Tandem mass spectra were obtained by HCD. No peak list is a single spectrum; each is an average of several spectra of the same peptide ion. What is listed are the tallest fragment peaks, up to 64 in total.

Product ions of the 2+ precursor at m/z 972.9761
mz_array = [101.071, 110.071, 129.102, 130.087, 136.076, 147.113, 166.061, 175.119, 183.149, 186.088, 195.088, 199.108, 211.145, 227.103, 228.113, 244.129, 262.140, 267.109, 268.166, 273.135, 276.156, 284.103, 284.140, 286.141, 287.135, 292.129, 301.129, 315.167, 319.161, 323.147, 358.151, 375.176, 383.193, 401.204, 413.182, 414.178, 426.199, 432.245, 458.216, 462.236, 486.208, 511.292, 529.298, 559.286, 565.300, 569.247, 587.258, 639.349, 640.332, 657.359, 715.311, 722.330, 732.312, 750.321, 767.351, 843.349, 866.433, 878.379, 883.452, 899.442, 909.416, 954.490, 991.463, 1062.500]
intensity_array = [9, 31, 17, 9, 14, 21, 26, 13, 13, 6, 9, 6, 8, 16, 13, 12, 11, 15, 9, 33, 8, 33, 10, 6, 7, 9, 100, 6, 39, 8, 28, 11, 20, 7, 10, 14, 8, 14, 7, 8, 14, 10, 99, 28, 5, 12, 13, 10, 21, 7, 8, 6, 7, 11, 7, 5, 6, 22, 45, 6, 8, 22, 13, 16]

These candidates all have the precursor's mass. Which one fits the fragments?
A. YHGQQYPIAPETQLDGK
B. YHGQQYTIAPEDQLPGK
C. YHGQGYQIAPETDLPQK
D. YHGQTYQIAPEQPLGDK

The answer is YHGQTYQIAPEQPLGDK, option D.

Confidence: confident, 99%
Marked peaks: imm Q = 101.071; imm H = 110.071; y1-H2O = 129.102; y1-NH3 = 130.087; imm Y = 136.076; y1 = 147.113; internal PL-CO = 183.149; internal GQ = 186.088; internal HG = 195.088; internal PE-CO = 199.108; internal PL = 211.145; internal PE = 227.103; y2-H2O = 244.129; y2 = 262.140; internal PLG = 268.166; a2 = 273.135; internal LGD = 286.141; internal GQT = 287.135; internal YQ = 292.129; b2 = 301.129; y3 = 319.161; internal HGQ = 323.147; b3 = 358.151; internal PLGD = 383.193; internal APEQ = 426.199; y4 = 432.245; a4 = 458.216; b4 = 486.208; y5-H2O = 511.292; y5 = 529.298; internal PEQPL = 565.300; b5-H2O = 569.247; b5 = 587.258; y6-H2O = 639.349; y6-NH3 = 640.332; y6 = 657.359; a6 = 722.330; b6-H2O = 732.312; b6 = 750.321; y8-NH3 = 866.433; b7 = 878.379; y8 = 883.452; y9 = 954.490; b8 = 991.463; b9 = 1062.500